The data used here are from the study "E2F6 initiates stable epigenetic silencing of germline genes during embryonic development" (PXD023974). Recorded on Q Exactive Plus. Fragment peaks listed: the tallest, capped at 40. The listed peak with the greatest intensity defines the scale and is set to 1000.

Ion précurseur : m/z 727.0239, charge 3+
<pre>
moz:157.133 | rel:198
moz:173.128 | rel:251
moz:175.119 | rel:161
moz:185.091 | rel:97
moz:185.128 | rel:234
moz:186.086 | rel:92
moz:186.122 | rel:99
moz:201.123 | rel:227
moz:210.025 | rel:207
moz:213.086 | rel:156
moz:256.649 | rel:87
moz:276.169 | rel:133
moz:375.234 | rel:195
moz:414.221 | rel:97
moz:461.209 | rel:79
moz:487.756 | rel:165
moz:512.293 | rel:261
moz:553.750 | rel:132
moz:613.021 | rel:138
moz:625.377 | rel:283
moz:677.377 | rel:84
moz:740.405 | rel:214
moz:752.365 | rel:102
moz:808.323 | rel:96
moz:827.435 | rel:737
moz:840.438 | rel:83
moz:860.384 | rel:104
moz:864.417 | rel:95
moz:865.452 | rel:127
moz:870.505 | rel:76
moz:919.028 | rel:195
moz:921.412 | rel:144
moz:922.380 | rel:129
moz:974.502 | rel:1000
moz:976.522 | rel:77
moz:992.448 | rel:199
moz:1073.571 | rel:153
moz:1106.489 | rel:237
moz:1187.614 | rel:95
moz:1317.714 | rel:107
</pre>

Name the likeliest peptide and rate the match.
LAFKC[Carbamidomethyl]DGEANVFSDLHSLR (prob. 99%)

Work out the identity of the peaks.
m/z 157.133: a2
m/z 173.128: int SL-CO
m/z 175.119: y1
m/z 185.128: b2
m/z 186.086: int AN
m/z 201.123: int SL
m/z 256.649: y4(2+)
m/z 276.169: int FK
m/z 375.234: y3
m/z 414.221: y7(2+)
m/z 461.209: b8(2+)
m/z 487.756: y8(2+)
m/z 512.293: y4
m/z 553.750: b10(2+)
m/z 625.377: y5
m/z 740.405: y6
m/z 827.435: y7
m/z 860.384: y15(2+)
m/z 921.412: b8
m/z 974.502: y8
m/z 992.448: b9
m/z 1073.571: y9
m/z 1106.489: b10
m/z 1187.614: y10

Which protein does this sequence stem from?
LINE-1 type transposase domain-containing protein 1 (L1td1, Q587J6), residues 242 to 260.

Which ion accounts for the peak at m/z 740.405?
Ion y6 is the peak at m/z 740.405: the last 6 residues (DLHSLR), charge 1+.

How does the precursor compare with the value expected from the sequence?
Calculated m/z 727.0249 implies an error of -1.3 ppm.